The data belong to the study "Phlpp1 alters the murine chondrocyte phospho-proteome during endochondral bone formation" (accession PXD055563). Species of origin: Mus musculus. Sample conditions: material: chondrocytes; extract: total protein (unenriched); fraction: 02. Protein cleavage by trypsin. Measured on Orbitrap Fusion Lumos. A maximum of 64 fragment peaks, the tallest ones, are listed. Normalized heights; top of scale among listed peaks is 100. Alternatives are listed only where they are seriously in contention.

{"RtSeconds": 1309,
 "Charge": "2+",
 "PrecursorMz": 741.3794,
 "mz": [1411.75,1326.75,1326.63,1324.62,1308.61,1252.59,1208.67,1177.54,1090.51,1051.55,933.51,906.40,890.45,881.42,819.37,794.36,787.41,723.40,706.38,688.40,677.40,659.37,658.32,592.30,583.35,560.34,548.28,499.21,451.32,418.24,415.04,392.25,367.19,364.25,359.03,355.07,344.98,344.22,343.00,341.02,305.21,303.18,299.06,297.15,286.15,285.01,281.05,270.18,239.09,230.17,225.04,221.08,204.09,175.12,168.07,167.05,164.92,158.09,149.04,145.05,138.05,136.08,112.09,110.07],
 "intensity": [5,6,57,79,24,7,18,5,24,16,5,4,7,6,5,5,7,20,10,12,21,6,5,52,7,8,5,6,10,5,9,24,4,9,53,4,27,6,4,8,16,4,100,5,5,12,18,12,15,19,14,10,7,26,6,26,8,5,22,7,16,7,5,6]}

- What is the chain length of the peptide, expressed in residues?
  Length: 11 residues.

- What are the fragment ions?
  175.12 -> y1 | 303.18 -> y2 | 592.30 -> y5 | 794.36 -> y7 | 1090.51 -> y10 | 392.25 -> b1 | 560.34 -> b3 | 688.40 -> b4 | 890.45 -> b6 | 158.09 -> y1-NH3 | 286.15 -> y2-NH3 | 364.25 -> a1 | 112.09 -> Imm-R-NH3 | 305.21 -> cleaved tag

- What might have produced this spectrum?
  #1 (+304.21)-SPAQSDSTTQR	very strong, 99%

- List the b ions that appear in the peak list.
  b1, b3, b4 and b6.